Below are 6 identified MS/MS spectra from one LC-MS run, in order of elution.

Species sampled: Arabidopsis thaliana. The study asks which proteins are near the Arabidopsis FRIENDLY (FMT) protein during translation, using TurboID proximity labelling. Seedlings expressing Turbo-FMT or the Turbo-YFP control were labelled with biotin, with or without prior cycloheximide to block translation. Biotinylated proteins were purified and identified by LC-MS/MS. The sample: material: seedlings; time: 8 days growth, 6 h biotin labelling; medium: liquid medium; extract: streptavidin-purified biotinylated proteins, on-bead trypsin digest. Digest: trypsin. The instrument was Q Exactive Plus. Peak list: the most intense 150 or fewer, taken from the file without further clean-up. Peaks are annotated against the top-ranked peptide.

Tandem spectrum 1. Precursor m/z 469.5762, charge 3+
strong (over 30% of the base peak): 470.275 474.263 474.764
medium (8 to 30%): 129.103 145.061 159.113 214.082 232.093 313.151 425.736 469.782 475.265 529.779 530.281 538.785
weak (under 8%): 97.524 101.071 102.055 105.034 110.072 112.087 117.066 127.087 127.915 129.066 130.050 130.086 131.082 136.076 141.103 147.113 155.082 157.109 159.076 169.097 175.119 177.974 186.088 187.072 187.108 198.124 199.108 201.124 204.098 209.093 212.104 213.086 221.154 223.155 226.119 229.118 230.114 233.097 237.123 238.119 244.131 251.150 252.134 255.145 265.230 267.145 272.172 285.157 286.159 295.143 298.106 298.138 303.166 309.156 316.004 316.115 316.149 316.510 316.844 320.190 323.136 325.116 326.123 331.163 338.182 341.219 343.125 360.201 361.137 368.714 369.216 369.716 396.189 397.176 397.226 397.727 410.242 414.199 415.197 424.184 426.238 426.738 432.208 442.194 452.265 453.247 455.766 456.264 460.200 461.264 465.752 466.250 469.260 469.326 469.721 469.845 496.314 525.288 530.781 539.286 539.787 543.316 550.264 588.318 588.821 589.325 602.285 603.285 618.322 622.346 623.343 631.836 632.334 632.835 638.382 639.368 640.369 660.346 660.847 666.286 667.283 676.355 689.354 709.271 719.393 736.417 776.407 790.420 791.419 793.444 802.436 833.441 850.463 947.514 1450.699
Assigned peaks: 175.119 is y1 +R; 272.172 is y2 +P; 639.368 is y6; 320.190 is y6(2+); 736.417 is y7 +P; 368.714 is y7(2+); 793.444 is y8 +G; 397.226 is y8(2+); 850.463 is y9 +G; 425.736 is y9(2+); 947.514 is y10 +P; 474.263 is y10(2+); 538.785 is y11(2+) +E; 588.318 is y12(2+) +V; 631.836 is y13(2+) +S; 660.346 is y14(2+) +G; 145.061 is b2 +SG; 232.093 is b3 +S; 331.163 is b4 +V; 460.200 is b5 +E; 157.109 is y1-H2O; 255.145 is y2-NH3; 525.288 is y5-NH3; 622.346 is y6-NH3; 719.393 is y7-NH3; 360.201 is y7-NH3(2+); 833.441 is y9-NH3; 465.752 is y10-NH3(2+); 529.779 is y11-H2O(2+); 214.082 is b3-H2O; 313.151 is b4-H2O; 442.194 is b5-H2O; 117.066 is a2; 204.098 is a3; 303.166 is a4; 432.208 is a5; 127.087 is int PG-CO; 155.082 is int PG; 159.113 is int SV-CO; 169.097 is int SV-H2O; 187.108 is int SV; 201.124 is int VE-CO; 212.104 is int PGG; 226.119 is int GSV-H2O; 229.118 is int VE; 244.131 is int GSV; 252.134 is int GPP; 298.138 is int SVE-H2O; 309.156 is int PGGP; 316.149 is int SVE; 102.055 is imm E; 112.087 is imm R-NH3; 233.097 is b3+i; 369.216 is y7(2+)+i; 369.716 is y7(2+)+2i; 397.727 is y8(2+)+i; 426.238 is y9(2+)+i; 426.738 is y9(2+)+2i; 466.250 is y10-NH3(2+)+i; 474.764 is y10(2+)+i; 475.265 is y10(2+)+2i; 530.281 is y11-H2O(2+)+i; 530.781 is y11-H2O(2+)+2i; 539.286 is y11(2+)+i; 539.787 is y11(2+)+2i; 588.821 is y12(2+)+i; 589.325 is y12(2+)+2i; 632.334 is y13(2+)+i; 632.835 is y13(2+)+2i; 640.369 is y6+i; 660.847 is y14(2+)+i
Candidate: SGSVEPGGPPGGRPR - near certain
Chemical formula: C58H95N21O20; Order taken from the database: P10-R13

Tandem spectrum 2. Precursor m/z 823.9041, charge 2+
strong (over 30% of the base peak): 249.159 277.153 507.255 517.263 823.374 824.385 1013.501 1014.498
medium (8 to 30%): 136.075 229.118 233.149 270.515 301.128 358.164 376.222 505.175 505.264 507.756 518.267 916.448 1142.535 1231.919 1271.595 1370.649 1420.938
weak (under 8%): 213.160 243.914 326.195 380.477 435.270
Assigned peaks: 916.448 is y8; 1013.501 is y9 +P; 507.255 is y9(2+); 1271.595 is y11 +EE; 1370.649 is y12 +V; 277.153 is b2 +YI; 376.222 is b3 +V; 505.264 is b4 +E; 1142.535 is b10; 249.159 is a2; 213.160 is int IV; 229.118 is int VE; 136.075 is imm Y; 507.756 is y9(2+)+i; 1014.498 is y9+i
Candidate: YIVEEPPQDADSKR - very likely
Chemical formula: C71H111N19O26; Order taken from the database: Y1-I2, P7-A10, D11-R14

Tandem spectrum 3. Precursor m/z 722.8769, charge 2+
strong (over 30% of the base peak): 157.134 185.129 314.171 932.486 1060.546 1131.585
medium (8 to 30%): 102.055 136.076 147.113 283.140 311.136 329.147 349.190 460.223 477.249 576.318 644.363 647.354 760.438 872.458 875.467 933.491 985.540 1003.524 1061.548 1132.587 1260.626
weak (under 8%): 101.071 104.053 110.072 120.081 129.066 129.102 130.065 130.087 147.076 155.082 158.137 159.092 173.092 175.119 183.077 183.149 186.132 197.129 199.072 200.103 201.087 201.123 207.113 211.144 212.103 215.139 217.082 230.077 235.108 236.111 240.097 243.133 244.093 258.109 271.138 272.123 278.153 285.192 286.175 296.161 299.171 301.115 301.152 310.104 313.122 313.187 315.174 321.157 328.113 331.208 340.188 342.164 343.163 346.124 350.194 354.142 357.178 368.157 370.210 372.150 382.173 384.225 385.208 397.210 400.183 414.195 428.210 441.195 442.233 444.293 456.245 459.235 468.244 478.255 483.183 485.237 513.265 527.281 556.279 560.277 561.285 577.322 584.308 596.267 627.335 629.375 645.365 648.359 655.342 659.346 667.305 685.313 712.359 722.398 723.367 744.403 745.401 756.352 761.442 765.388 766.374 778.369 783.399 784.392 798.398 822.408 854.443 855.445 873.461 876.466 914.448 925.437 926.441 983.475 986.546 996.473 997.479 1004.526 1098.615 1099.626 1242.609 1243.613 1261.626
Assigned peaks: 147.113 is y1 +K; 278.153 is y2 +M; 349.190 is y3 +A; 477.249 is y4 +Q; 576.318 is y5 +V; 647.354 is y6 +A; 760.438 is y7 +L; 875.467 is y8 +D; 932.486 is y9 +G; 1003.524 is y10 +A; 1060.546 is y11 +G; 1131.585 is y12 +A; 1260.626 is y13 +E; 185.129 is b2 +AI; 314.171 is b3 +E; 385.208 is b4 +A; 442.233 is b5 +G; 513.265 is b6 +A; 685.313 is b8 +GD; 798.398 is b9 +L; 129.102 is y1-H2O; 130.087 is y1-NH3; 459.235 is y4-H2O; 460.223 is y4-NH3; 1242.609 is y13-H2O; 296.161 is b3-H2O; 667.305 is b8-H2O; 157.134 is a2; 286.175 is a3; 129.066 is int AG; 173.092 is int EA-CO; 183.077 is int EA-H2O; 200.103 is int QA; 201.087 is int EA; 215.139 is int IE-CO; 240.097 is int EAG-H2O; 243.133 is int IE; 244.093 is int AGD; 258.109 is int EAG; 299.171 is int AVQ; 301.115 is int GAGD; 329.147 is int EAGA; 357.178 is int AGDL; 370.210 is int AVQA; 101.071 is imm Q; 102.055 is imm E; 104.053 is imm M; 158.137 is a2+i; 186.132 is b2+i; 315.174 is b3+i; 350.194 is y3+i; 478.255 is y4+i; 577.322 is y5+i; 648.359 is y6+i; 761.442 is y7+i; 876.466 is y8+i; 933.491 is y9+i; 1004.526 is y10+i; 1061.548 is y11+i; 1132.587 is y12+i; 1243.613 is y13-H2O+i; 1261.626 is y13+i
Candidate: AIEAGAGDLAVQAMK - near certain
Chemical formula: C61H105N17O21S; Order taken from the database: A1-I2
Likely also present: ESELIQDNALGVR, 2+, precursor 722.38. Ions: 175.119 is y1; 217.082 is b2; 331.208 is y3; 346.124 is b3; 444.293 is y4; 629.375 is y6; 744.403 is y7; 872.458 is y8; 985.540 is y9

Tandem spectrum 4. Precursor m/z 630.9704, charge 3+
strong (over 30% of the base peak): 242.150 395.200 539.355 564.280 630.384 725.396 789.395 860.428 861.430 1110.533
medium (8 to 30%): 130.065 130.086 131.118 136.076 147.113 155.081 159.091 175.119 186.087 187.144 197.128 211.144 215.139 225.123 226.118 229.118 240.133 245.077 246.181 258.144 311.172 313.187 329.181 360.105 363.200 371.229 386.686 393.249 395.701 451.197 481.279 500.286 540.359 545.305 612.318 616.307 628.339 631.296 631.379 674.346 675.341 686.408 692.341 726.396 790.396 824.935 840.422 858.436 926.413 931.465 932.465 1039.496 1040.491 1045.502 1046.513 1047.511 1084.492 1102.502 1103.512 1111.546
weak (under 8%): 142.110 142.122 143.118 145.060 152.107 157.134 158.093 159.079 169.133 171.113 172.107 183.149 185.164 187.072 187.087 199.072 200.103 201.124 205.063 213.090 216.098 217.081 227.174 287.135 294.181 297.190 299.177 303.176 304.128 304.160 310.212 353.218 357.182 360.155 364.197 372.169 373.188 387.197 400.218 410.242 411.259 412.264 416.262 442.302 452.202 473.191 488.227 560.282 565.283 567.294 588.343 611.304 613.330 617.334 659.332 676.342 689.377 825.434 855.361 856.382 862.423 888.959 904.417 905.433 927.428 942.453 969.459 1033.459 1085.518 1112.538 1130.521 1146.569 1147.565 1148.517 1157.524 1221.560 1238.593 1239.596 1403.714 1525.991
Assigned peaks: 175.119 is y1 +R; 304.160 is y2 +E; 451.197 is y3 +M[Oxidation]; 564.280 is y4 +L; 692.341 is y5 +Q; 789.395 is y6 +P; 395.200 is y6(2+); 904.417 is y7 +D; 1033.459 is y8 +E; 258.144 is b2 +EK; 371.229 is b3 +L; 858.436 is b8; 1102.502 is b10 +ED; 158.093 is y1-NH3; 287.135 is y2-NH3; 387.197 is y3-CH4SO; 500.286 is y4-CH4SO; 628.339 is y5-CH4SO; 386.686 is y6-NH3(2+); 969.459 is y8-CH4SO; 240.133 is b2-H2O; 353.218 is b3-H2O; 410.242 is b4-H2O; 481.279 is b5-H2O; 612.318 is b6-H2O; 725.396 is b7-H2O; 363.200 is b7-H2O(2+); 840.422 is b8-H2O; 1084.492 is b10-H2O; 242.150 is int LGA; 360.105 is int DED; 360.155 is int MLD; 373.188 is int LGAM; 473.191 is int LDED; 395.701 is y6(2+)+i; 452.202 is y3+i; 565.283 is y4+i; 726.396 is b7-H2O+i; 790.396 is y6+i; 1103.512 is b10+i
Candidate: EKLGAMLDEDPQLM[Oxidation]ER - near certain
Chemical formula: C78H131N21O29S2; Protein: Phragmoplastin DRP1C (DRP1C, Q8LF21); Location: 575-590; Order taken from the database: E1-K2, G4-D8

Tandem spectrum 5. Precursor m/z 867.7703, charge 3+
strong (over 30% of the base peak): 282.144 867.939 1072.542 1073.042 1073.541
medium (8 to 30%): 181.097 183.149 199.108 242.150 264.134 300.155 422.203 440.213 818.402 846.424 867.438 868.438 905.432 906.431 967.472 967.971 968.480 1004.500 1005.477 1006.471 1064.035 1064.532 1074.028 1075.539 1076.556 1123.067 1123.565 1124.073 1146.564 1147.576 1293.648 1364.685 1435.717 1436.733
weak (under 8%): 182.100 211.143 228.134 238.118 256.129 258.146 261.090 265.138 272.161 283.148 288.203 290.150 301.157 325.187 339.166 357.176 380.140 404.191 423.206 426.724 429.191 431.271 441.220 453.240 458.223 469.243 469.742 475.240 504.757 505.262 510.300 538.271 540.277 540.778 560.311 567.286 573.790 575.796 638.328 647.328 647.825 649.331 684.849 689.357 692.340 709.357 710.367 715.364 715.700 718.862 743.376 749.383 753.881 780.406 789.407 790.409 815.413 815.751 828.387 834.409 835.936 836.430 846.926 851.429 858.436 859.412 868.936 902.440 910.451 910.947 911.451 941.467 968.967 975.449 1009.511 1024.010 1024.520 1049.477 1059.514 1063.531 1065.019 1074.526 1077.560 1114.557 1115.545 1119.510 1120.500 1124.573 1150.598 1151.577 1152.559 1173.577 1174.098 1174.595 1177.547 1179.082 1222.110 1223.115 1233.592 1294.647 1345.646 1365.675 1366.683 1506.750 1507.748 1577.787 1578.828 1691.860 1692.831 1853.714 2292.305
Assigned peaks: 431.271 is y3 +RQK; 560.311 is y4 +E; 689.357 is y5 +E; 818.402 is y6 +E; 905.432 is y7 +S; 1004.500 is y8 +V; 1075.539 is y9 +A; 538.271 is y9(2+); 1146.564 is y10 +A; 573.790 is y10(2+); 1293.648 is y11 +F; 647.328 is y11(2+); 1364.685 is y12 +A; 1435.717 is y13 +A; 1506.750 is y14 +A; 753.881 is y14(2+); 1577.787 is y15 +A; 789.407 is y15(2+); 846.424 is y16(2+) +N; 967.472 is y18(2+) +NQ; 1024.010 is y19(2+) +I; 1072.542 is y20(2+) +P; 1123.067 is y21(2+) +T; 1173.577 is y22(2+) +T; 1222.110 is y23(2+) +P; 256.129 is b3 +SAP; 357.176 is b4 +T; 458.223 is b5 +T; 910.451 is b9; 258.146 is y2-NH3; 638.328 is y11-H2O(2+); 709.357 is y13-H2O(2+); 1063.531 is y20-H2O(2+); 1064.035 is y20-NH3(2+); 1114.557 is y21-NH3(2+); 238.118 is b3-H2O; 339.166 is b4-H2O; 440.213 is b5-H2O; 228.134 is a3; 181.097 is int PT-H2O; 183.149 is int PI-CO; 199.108 is int PT; 211.143 is int PI; 242.150 is int AAV; 282.144 is int PTT-H2O; 290.150 is int AAF; 300.155 is int PTT; 325.187 is int PIN; 567.286 is int PINQN; 182.100 is int PT-H2O+i; 283.148 is int PTT-H2O+i; 301.157 is int PTT+i; 441.220 is b5-H2O+i; 647.825 is y11(2+)+i; 846.926 is y16(2+)+i; 906.431 is y7+i; 911.451 is b9+i; 967.971 is y18(2+)+i; 968.480 is y18(2+)+2i; 1024.520 is y19(2+)+i; 1064.532 is y20-NH3(2+)+i; 1073.042 is y20(2+)+i; 1073.541 is y20(2+)+2i; 1123.565 is y21(2+)+i; 1124.073 is y21(2+)+2i; 1124.573 is y21(2+)+3i; 1147.576 is y10+i; 1294.647 is y11+i; 1507.748 is y14+i
Candidate: SAPTTPINQNAAAAFAAVSEEERQK - near certain
Chemical formula: C110H177N33O40; Order taken from the database: S1-A2, N8-Q9, R23-K25

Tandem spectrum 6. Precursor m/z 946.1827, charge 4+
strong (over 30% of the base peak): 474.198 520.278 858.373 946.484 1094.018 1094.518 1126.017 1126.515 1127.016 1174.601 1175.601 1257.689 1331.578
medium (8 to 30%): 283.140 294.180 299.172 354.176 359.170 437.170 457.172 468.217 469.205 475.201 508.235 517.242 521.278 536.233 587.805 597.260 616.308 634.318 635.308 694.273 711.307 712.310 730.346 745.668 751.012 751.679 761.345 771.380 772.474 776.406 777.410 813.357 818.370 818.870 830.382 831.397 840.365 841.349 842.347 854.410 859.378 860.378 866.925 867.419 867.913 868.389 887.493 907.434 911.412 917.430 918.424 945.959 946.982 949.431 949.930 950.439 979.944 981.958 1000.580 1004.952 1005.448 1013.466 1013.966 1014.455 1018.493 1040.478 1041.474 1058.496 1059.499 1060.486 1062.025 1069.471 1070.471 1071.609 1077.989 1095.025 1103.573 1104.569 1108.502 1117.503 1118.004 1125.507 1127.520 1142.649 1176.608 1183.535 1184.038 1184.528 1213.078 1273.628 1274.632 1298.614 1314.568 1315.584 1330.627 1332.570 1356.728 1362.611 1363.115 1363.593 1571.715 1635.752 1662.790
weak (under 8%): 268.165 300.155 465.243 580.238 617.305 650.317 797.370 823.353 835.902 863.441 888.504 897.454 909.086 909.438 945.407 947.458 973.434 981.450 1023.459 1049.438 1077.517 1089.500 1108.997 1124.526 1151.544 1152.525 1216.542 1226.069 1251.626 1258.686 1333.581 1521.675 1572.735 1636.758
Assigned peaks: 294.180 is y2 +FK; 520.278 is y4 +PE; 634.318 is y5 +N; 771.380 is y6 +H; 918.424 is y7 +M[Oxidation]; 1521.675 is y12; 761.345 is y12(2+); 1635.752 is y13 +N; 818.370 is y13(2+); 867.913 is y14(2+) +V; 949.431 is y15(2+) +Y; 1013.466 is y16(2+) +Q; 1126.017 is y18(2+) +PQ; 751.012 is y18(3+); 1183.535 is y19(2+) +D; 1362.611 is y22(2+) +PNF; 797.370 is b8; 854.410 is b9 +G; 911.412 is b10 +G; 1058.496 is b11 +F; 616.308 is y5-H2O; 835.902 is y14-CH4SO(2+); 917.430 is y15-CH4SO(2+); 1004.952 is y16-NH3(2+); 1094.018 is y18-CH4SO(2+); 1117.503 is y18-NH3(2+); 465.243 is b5-H2O; 650.317 is b7-H2O; 1040.478 is b11-H2O; 283.140 is int PNA; 354.176 is int PQQ; 359.170 is int FPN; 468.217 is int PNAGQ; 469.205 is int DPQQ; 474.198 is int PNFD; 517.242 is int PQQY; 597.260 is int PNAGQE; 475.201 is int PNFD+i; 521.278 is y4+i; 617.305 is y5-H2O+i; 818.870 is y13(2+)+i; 949.930 is y15(2+)+i; 950.439 is y15(2+)+2i; 1005.448 is y16-NH3(2+)+i; 1013.966 is y16(2+)+i; 1041.474 is b11-H2O+i; 1059.499 is b11+i; 1094.518 is y18-CH4SO(2+)+i; 1095.025 is y18-CH4SO(2+)+2i; 1118.004 is y18-NH3(2+)+i; 1126.515 is y18(2+)+i; 1127.016 is y18(2+)+2i; 1127.520 is y18(2+)+3i; 1184.038 is y19(2+)+i; 1363.115 is y22(2+)+i; 1636.758 is y13+i
Candidate: SIPNAGQEGGFPNFDPQQYVNTM[Oxidation]QQVM[Oxidation]HNPEFK - near certain
Chemical formula: C165H241N45O54S2; Order taken from the database: S1-E8, P12-F14, P16-Q17, T22-V26, P30-E31, F32-K33